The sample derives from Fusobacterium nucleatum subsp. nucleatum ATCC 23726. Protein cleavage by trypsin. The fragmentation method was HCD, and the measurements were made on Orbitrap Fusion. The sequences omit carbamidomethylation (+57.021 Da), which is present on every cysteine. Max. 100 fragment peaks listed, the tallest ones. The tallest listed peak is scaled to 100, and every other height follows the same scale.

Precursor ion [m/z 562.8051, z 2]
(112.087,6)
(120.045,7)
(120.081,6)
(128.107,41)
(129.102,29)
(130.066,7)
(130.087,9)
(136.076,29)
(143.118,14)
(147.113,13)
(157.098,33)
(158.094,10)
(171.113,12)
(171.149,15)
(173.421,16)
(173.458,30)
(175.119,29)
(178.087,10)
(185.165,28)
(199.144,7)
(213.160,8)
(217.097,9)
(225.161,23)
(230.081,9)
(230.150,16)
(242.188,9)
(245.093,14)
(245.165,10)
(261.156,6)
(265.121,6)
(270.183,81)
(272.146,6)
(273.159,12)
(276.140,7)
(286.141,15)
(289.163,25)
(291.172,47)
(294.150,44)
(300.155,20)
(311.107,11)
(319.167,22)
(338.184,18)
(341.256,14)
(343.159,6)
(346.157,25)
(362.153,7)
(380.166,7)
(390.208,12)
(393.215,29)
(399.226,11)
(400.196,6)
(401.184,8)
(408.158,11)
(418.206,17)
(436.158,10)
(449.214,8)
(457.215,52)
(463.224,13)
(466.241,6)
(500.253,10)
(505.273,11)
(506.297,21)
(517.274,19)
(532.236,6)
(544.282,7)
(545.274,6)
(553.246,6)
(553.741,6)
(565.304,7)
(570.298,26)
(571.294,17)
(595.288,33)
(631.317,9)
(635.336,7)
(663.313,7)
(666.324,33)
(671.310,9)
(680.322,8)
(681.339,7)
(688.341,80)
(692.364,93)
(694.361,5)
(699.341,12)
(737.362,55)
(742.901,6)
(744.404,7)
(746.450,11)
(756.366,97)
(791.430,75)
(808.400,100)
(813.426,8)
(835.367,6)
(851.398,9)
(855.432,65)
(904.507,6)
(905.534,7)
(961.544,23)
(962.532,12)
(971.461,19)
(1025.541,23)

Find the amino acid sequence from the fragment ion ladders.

The neutral mass of the precursor (m/z 562.8051, 2+) is 1123.596 Da.

y series from the C-terminal end, starting value H2O + H+ (19.018):
y1 147.113: +128.095 = K
y2 294.150: +147.037 = M(+15.99)
y3 457.215: +163.065 = Y
y4 570.298: +113.083 = L/I
y5 699.341: +129.043 = E
y6 756.366: +57.025 = G
y7 855.432: +99.066 = V
y9 1025.541: +170.109 = tentatively A + V, or G + L/I, order unknown
Remainder from the last y ion to MH+: 99.06 = V

b series, reading in from the N-terminus, initial value a proton (1.007):
b? 157.098: +156.091 = tentatively R, or G + V, order unknown
b? 270.183: +113.085 = L/I

Joining the ladders at b 157.098 and y 1025.541: 57.03 = G

Spectrum assigned to VGIVGEIYM[Oxidation]K (calc. 1123.595 Da). Telling L from I takes more than these masses.

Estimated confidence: 99%
Peaks accounted for: 147.11 = y1 | 294.15 = y2 | 457.22 = y3 | 570.30 = y4 | 699.34 = y5 | 756.37 = y6 | 855.43 = y7 | 1025.54 = y9 | 157.10 = b2 | 270.18 = b3 | 130.09 = y1-NH3 | 230.15 = y2-CH4SO | 276.14 = y2-H2O | 393.22 = y3-CH4SO | 506.30 = y4-CH4SO | 692.36 = y6-CH4SO | 791.43 = y7-CH4SO | 961.54 = y9-CH4SO | 129.10 = a2 | 242.19 = a3 | 286.14 = internal-VGE | 300.16 = internal-GEI | 399.23 = internal-IVGE | 463.22 = internal-GEIY | 136.08 = imm. Y